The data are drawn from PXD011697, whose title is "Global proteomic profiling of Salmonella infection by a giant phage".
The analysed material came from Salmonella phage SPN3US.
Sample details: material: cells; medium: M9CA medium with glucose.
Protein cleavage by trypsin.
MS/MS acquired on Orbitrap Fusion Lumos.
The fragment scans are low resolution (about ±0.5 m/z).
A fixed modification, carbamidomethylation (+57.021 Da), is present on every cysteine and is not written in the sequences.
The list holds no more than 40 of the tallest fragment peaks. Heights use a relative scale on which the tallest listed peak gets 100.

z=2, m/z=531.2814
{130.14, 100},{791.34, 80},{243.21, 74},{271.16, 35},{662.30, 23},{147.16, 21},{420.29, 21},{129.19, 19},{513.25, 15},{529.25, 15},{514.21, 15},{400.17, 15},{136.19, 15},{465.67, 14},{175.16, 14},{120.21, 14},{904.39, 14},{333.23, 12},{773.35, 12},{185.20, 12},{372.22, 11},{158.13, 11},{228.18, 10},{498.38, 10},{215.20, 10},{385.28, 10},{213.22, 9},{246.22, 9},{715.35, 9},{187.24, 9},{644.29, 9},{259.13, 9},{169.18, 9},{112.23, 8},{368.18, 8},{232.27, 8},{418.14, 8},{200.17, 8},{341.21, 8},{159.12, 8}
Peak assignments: a1 = 130.14; y7 = 791.34; a2 = 243.21; b2 = 271.16; y6 = 662.30; y1 = 147.16; y4 = 420.29; y1-H2O = 129.19; b4 = 529.25; b3 = 400.17; y8 = 904.39; y3 = 333.23; a3 = 372.22; b1 = 158.13; y2-H2O = 228.18; y2 = 246.22
Call: (+26.02)-MLEEISSVK
Est. probability: 90%
Modified residues: an acetaldehyde adduct on the N-terminus
Share of listed intensity explained: 66%